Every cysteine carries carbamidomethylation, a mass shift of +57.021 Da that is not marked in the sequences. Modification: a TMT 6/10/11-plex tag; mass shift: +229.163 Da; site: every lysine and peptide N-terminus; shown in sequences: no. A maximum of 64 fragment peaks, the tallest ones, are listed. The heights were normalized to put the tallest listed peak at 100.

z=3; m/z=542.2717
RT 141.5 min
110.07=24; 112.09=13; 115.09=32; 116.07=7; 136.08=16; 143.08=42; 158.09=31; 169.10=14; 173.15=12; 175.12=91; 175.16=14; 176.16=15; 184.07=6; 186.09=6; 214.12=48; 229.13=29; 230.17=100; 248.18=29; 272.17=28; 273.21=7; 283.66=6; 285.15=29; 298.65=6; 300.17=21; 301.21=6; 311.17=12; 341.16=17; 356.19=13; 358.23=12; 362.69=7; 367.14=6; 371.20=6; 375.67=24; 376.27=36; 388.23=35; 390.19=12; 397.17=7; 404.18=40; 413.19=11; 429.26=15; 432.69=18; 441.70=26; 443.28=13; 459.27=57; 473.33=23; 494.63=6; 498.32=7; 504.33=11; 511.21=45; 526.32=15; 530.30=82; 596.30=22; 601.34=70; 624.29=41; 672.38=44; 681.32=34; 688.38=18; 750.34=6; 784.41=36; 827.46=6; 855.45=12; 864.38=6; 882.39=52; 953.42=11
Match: S[Phospho]GGLGSGGAAAAAAAAR
Est. probability: 99%
Other possibilities: none in contention
Modifications: phosphorylation on S1; Mass error: -0.0 ppm; Matched intensity: 66%; Bond coverage: 11 of 16; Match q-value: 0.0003; Protein's organism: Chlamydomonas reinhardtii; Order not fixed by the main ion series: S6-G8
Fragment assignments:
  112.09 immonium R-NH3
  115.09 int AA-CO
  143.08 int AA
  158.09 y1-NH3
  175.12 y1
  186.09 int GGA
  214.12 int AAA
  229.13 y2-NH3
  230.17 cleaved tag
  285.15 int GGLG
  300.17 y3-NH3
  371.20 y4-NH3
  388.23 y4
  397.17 b1
  459.27 y5
  511.21 b3
  526.32 b4-H3PO4
  530.30 y6
  596.30 a4
  601.34 y7
  624.29 b4
  672.38 y8
  681.32 b5
  750.34 b6-H2O
  784.41 b8-H3PO4
  855.45 b9-H3PO4
  864.38 b8-H2O
  882.39 b8
  953.42 b9

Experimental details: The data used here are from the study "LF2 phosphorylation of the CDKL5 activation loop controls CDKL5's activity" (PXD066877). The biological material was derived from Chlamydomonas reinhardtii. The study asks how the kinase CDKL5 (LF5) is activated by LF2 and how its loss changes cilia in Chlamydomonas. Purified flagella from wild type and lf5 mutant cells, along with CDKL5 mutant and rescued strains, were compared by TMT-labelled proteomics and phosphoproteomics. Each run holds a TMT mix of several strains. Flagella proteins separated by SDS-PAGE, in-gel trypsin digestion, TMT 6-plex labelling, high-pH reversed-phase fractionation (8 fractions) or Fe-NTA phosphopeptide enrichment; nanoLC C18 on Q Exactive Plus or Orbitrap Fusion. The sample: method: TMT 6-plex, Q Exactive Plus. Cleaved with trypsin. Fragmentation: HCD.